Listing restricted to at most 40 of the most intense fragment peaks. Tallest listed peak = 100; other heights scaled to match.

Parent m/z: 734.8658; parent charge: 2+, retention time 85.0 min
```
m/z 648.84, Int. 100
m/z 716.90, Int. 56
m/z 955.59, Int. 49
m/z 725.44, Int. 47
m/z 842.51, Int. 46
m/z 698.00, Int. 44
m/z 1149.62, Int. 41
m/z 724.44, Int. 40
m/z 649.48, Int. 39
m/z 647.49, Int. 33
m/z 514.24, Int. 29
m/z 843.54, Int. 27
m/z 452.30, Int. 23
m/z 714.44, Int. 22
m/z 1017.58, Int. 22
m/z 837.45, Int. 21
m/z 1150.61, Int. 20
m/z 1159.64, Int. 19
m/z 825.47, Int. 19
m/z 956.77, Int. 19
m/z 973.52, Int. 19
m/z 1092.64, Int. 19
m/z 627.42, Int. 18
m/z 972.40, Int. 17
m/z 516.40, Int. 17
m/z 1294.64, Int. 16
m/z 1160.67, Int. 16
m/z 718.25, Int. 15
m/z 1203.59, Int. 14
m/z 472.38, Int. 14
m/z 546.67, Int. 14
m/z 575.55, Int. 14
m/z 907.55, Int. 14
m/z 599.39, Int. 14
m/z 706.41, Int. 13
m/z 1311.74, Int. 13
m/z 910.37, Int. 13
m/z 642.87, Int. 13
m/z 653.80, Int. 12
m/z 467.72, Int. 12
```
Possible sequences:
1) [+57.0215]-DFGHIQYVAAYK 65%
2) D[+57.0215]FGHIQYVAAYK 20%
The site of the modification is ambiguous.
Precursor neutral mass: 1467.717 Da
Peak labels for the first candidate: 452.30 [y4] | 714.44 [y6] | 842.51 [y7] | 955.59 [y8] | 1092.64 [y9] | 1149.62 [y10] | 575.55 [y10(2+)] | 648.84 [y11(2+)] | 514.24 [b4] | 627.42 [b5] | 1017.58 [b8] | 1159.64 [b10] | 825.47 [y7-NH3] | 599.39 [a5] | 1294.64 [a11] | 725.44 [precursor-H2O(2+)] | 843.54 [y7 iso1] | 956.77 [y8 iso1] | 1150.61 [y10 iso1] | 1160.67 [b10 iso1]

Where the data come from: Sample species: Canis lupus familiaris. Recorded for this sample: strain: MDCK; material: extracellular vesicles from conditioned medium; medium: MEM with 5% exosome-depleted FBS; extract: ultracentrifugation pellet, tryptic digest. Digestion was done with trypsin. Instrument: LTQ Orbitrap Elite. Fragment tolerance: 0.5 m/z.